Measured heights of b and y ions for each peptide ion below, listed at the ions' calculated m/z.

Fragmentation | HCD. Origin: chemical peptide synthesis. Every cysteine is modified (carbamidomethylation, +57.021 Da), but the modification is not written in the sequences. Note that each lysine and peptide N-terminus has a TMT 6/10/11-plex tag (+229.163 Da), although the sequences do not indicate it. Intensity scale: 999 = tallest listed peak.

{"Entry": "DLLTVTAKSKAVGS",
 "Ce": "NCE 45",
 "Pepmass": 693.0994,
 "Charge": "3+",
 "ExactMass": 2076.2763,
 "Mz": [345.20, 458.28, 571.37, 603.38, 650.92, 653.91, 672.41, 690.43, 694.43, 703.44, 753.97, 771.48, 777.47, 867.05, 872.53, 943.57, 1134.72, 1205.76, 1306.81],
 "rel_int": [999, 490, 300, 20, 40, 20, 240, 50, 20, 30, 10, 100, 70, 10, 60, 30, 10, 10, 10],
 "annotation": ["b1", "b2", "b3", "y8++", "b8++", "y9++", "b4", "y5", "b9++", "y10++", "y11++", "b5", "y6", "y13++", "b6", "b7", "y7", "y8", "y9"]}

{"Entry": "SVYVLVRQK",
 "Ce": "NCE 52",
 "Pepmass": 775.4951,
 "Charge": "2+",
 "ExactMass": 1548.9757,
 "Mz": [317.20, 376.28, 416.27, 504.33, 579.33, 660.44, 678.40, 791.49, 890.55],
 "rel_int": [999, 270, 739, 140, 799, 30, 370, 110, 30],
 "annotation": ["b1", "y1", "b2", "y2", "b3", "y3", "b4", "b5", "b6"]}

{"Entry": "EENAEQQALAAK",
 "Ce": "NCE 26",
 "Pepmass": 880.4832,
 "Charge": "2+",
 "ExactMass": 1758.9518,
 "Mz": [359.21, 376.28, 447.31, 488.26, 518.35, 602.30, 631.43, 673.34, 702.47, 802.38, 830.53, 930.44, 958.59, 1058.50, 1087.63, 1129.53, 1158.67, 1242.62, 1272.71, 1313.65, 1384.69, 1401.75],
 "rel_int": [420, 979, 909, 529, 999, 320, 529, 350, 480, 739, 390, 440, 500, 380, 260, 420, 170, 509, 300, 440, 360, 180],
 "annotation": ["b1", "y1", "y2", "b2", "y3", "b3", "y4", "b4", "y5", "b5", "y6", "b6", "y7", "b7", "y8", "b8", "y9", "b9", "y10", "b10", "b11", "y11"]}

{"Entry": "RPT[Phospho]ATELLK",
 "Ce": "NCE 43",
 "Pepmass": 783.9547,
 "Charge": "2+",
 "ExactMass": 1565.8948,
 "Mz": [376.28, 386.27, 489.36, 602.44, 731.49, 903.57],
 "rel_int": [939, 999, 320, 220, 100, 150],
 "annotation": ["y1", "b1", "y2", "y3", "y4", "y6"]}

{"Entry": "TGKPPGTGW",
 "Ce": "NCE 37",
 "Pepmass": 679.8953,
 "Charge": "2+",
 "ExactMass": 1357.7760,
 "Mz": [205.10, 262.12, 331.22, 388.24, 421.78, 498.82, 517.24, 549.34, 577.85, 614.29, 745.50, 971.55, 996.62, 1028.57],
 "rel_int": [20, 20, 60, 40, 50, 140, 150, 120, 110, 999, 200, 30, 10, 60],
 "annotation": ["y1", "y2", "b1", "b2", "b4++", "b6++", "y5", "b7++", "b8++", "y6", "b3", "y7", "b6", "y8"]}

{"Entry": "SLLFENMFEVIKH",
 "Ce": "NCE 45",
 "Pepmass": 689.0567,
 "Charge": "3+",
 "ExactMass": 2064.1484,
 "Mz": [156.08, 257.17, 313.71, 317.20, 363.25, 430.29, 513.33, 543.37, 626.42, 690.44, 725.49, 819.48, 854.53, 933.52, 1001.60, 1064.56, 1211.63, 1340.68],
 "rel_int": [410, 60, 30, 300, 20, 679, 430, 999, 140, 450, 80, 450, 50, 390, 20, 60, 10, 10],
 "annotation": ["y1", "y2++", "y3++", "b1", "y4++", "b2", "y2", "b3", "y3", "b4", "y4", "b5", "y5", "b6", "y6", "b7", "b8", "b9"]}

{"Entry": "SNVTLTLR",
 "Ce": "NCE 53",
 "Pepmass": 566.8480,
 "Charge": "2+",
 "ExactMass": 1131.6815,
 "Mz": [175.12, 288.20, 317.20, 389.25, 431.25, 530.31, 603.38, 631.36, 702.45, 744.45],
 "rel_int": [899, 130, 300, 60, 999, 490, 110, 310, 10, 30],
 "annotation": ["y1", "y2", "b1", "y3", "b2", "b3", "y5", "b4", "y6", "b5"]}